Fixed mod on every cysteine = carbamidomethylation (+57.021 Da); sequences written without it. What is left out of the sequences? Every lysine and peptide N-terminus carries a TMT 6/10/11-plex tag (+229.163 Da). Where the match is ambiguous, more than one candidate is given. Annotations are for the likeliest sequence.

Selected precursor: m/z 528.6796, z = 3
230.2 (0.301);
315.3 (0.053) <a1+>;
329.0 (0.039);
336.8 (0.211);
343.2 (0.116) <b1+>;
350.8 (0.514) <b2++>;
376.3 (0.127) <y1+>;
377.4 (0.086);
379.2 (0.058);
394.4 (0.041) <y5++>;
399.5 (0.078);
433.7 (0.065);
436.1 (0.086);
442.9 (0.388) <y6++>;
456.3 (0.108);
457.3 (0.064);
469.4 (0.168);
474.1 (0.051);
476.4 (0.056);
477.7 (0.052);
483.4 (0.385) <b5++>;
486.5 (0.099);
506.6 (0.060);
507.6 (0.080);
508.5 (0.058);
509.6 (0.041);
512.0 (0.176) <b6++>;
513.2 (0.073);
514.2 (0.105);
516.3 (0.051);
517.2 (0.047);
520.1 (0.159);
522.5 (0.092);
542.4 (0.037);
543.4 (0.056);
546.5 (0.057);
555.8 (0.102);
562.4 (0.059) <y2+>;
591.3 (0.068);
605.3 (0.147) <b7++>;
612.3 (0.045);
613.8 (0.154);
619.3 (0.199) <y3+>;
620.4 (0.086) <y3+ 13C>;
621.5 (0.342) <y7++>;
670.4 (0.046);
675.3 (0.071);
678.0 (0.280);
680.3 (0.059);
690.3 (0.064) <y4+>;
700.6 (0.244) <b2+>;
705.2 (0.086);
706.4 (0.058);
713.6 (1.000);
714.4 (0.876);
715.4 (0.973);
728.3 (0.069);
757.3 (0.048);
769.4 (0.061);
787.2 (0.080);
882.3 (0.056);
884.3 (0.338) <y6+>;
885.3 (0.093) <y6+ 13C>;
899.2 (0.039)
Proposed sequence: LKPPAGWK (0.99)
Mods: only the fixed ones | Theoretical neutral mass: 1583.0168 Da | Mass error: +0.1 ppm | Share of listed intensity explained: 34% | Backbone bonds with an ion: 7 of 7 | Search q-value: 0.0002 | Protein match: Periodic tryptophan protein 2 homolog (PWP2, Q15269) | Protein positions: 226-233 | Species: Homo sapiens | Measured neutral mass: 1583.017 Da | Stretches of unproven order: none

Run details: Sample organism: Homo sapiens. The sample: run type: fraction series; material: hiPSC-derived pancreatic endocrine cells and adult pancreatic islets (mixed in TMT pool); extract: basic pH reversed-phase peptide fraction. The peptides result from digestion with trypsin. Spectra were recorded on Orbitrap Fusion using CID fragmentation. Fragment tolerance: 0.5 m/z.